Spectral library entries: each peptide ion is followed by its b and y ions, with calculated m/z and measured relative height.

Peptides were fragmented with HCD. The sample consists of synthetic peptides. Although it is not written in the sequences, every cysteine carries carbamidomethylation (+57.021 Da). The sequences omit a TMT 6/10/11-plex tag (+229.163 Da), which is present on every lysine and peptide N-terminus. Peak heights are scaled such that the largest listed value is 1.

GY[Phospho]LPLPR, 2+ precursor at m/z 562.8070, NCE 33
  175.119, 0.08 <y1>
  272.172, 1.00 <y2>
  287.192, 0.01 <b1>
  482.309, 0.03 <y4>
  530.221, 0.03 <b2>
  643.305, 0.13 <b3>
  740.358, 0.04 <b4>
  853.442, 0.49 <b5>

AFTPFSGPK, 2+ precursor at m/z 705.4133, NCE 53
  301.207, 1.00 <b1>
  376.276, 0.14 <y1>
  448.276, 0.41 <b2>
  473.328, 0.16 <y2>
  530.350, 0.09 <y3>
  549.323, 0.14 <b3>
  617.382, 0.09 <y4>
  764.450, 0.02 <y5>
  793.445, 0.01 <b5>
  861.503, 0.02 <y6>

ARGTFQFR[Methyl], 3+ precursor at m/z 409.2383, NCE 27
  189.135, 0.60 <y1>
  229.158, 0.16 <b2^2>
  257.669, 0.20 <b3^2>
  301.207, 1.00 <b1>
  306.169, 0.08 <y4^2>
  308.192, 0.05 <b4^2>
  336.203, 0.86 <y2>
  381.727, 0.24 <b5^2>
  445.756, 1.00 <b6^2>
  464.262, 0.34 <y3>
  519.290, 0.54 <b7^2>
  611.330, 0.30 <y4>
  712.378, 0.10 <y5>
  769.399, 0.16 <y6>
  890.505, 0.07 <b6>

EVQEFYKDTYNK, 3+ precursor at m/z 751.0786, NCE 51
  359.213, 1.00 <b1>
  376.276, 0.15 <y1>
  458.281, 0.37 <b2>
  490.319, 0.09 <y2>
  586.340, 0.34 <b3>
  653.382, 0.04 <y3>
  715.382, 0.28 <b4>
  754.430, 0.04 <y4>
  862.451, 0.06 <b5>
  869.457, 0.02 <y5>
  1025.514, 0.02 <b6>

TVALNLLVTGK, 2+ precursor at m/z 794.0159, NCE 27
  331.218, 0.43 <b1>
  376.276, 0.34 <y1>
  430.286, 0.62 <b2>
  433.297, 0.59 <y2>
  501.323, 0.68 <b3>
  534.345, 1.00 <y3>
  614.407, 0.65 <b4>
  633.413, 0.74 <y4>
  728.450, 0.50 <b5>
  746.497, 0.74 <y5>
  841.534, 0.73 <b6>
  859.581, 0.35 <y6>
  954.619, 0.68 <b7>
  973.624, 0.56 <y7>
  1053.687, 0.50 <b8>
  1086.708, 0.31 <y8>
  1154.735, 0.14 <b9>
  1157.745, 0.33 <y9>
  1256.814, 0.17 <y10>

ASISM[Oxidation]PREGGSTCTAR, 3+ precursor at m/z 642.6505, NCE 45
  175.119, 1.00 <y1>
  246.156, 0.16 <y2>
  301.207, 0.38 <b1>
  347.204, 0.13 <y3>
  388.239, 0.72 <b2>
  501.323, 0.51 <b3>
  507.234, 0.13 <y4>
  588.355, 0.75 <b4>
  596.280, 0.28 <y11^2>
  608.282, 0.16 <y5>
  616.319, 0.04 <b10^2>
  695.314, 0.09 <y6>
  710.359, 0.03 <b12^2>
  735.391, 0.04 <b5>
  752.336, 0.16 <y7>
  809.357, 0.63 <y8>
  938.400, 0.52 <y9>

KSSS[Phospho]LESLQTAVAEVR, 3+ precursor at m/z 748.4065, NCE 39
  175.119, 0.71 <y1>
  274.187, 1.00 <y2>
  294.218, 0.12 <b1^2>
  337.734, 0.15 <b2^2>
  381.250, 0.22 <b3^2>
  403.230, 0.06 <y3>
  464.749, 0.03 <b4^2>
  474.267, 0.24 <y4>
  573.336, 0.21 <y5>
  585.812, 0.11 <b6^2>
  587.428, 0.09 <b1>
  629.328, 0.03 <b7^2>
  644.373, 0.33 <y6>
  674.460, 0.03 <b2>
  745.420, 0.44 <y7>
  749.900, 0.04 <b9^2>
  761.492, 0.03 <b3>
  873.479, 0.28 <y8>
  986.563, 0.17 <y9>
  1073.595, 0.21 <y10>
  1202.638, 0.06 <y11>
  1315.722, 0.05 <y12>

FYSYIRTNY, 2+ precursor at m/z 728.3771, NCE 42
  182.081, 0.08 <y1>
  296.124, 0.03 <y2>
  377.239, 0.38 <b1>
  530.295, 0.10 <b6^2>
  540.302, 0.38 <b2>
  553.273, 0.08 <y4>
  627.334, 1.00 <b3>
  637.840, 0.06 <b8^2>
  666.357, 0.07 <y5>
  790.397, 0.80 <b4>
  829.420, 0.10 <y6>
  903.481, 0.22 <b5>
  916.452, 0.26 <y7>
  1079.516, 0.17 <y8>

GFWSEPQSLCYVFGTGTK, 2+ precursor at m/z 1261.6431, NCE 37
  287.192, 0.33 <b1>
  376.276, 0.45 <y1>
  434.260, 0.72 <b2>
  477.323, 0.17 <y2>
  534.345, 0.44 <y3>
  620.339, 0.49 <b3>
  635.393, 0.24 <y4>
  692.414, 0.60 <y5>
  707.371, 0.54 <b4>
  836.414, 1.00 <b5>
  839.482, 0.64 <y6>
  933.467, 0.06 <b6>
  938.551, 0.19 <y7>
  1061.525, 0.13 <b7>
  1101.614, 0.12 <y8>
  1148.557, 0.08 <b8>
  1261.641, 0.28 <y9>
  1374.729, 0.03 <y10>
  1421.672, 0.04 <b10>
  1461.761, 0.05 <y11>
  1584.735, 0.02 <b11>
  1686.872, 0.06 <y13>

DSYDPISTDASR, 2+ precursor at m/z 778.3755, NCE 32
  175.119, 0.10 <y1>
  262.151, 0.02 <y2>
  333.188, 0.27 <y3>
  345.197, 0.10 <b1>
  432.229, 0.07 <b2>
  448.215, 0.02 <y4>
  549.263, 0.02 <y5>
  595.292, 0.06 <b3>
  636.295, 0.04 <y6>
  710.319, 0.95 <b4>
  749.379, 0.01 <y7>
  807.372, 0.05 <b5>
  846.432, 1.00 <y8>
  920.456, 0.08 <b6>
  961.458, 0.04 <y9>
  1007.488, 0.02 <b7>
  1124.522, 0.02 <y10>
  1211.554, 0.09 <y11>
  1223.563, 0.11 <b9>
  1294.600, 0.02 <b10>
  1381.632, 0.04 <b11>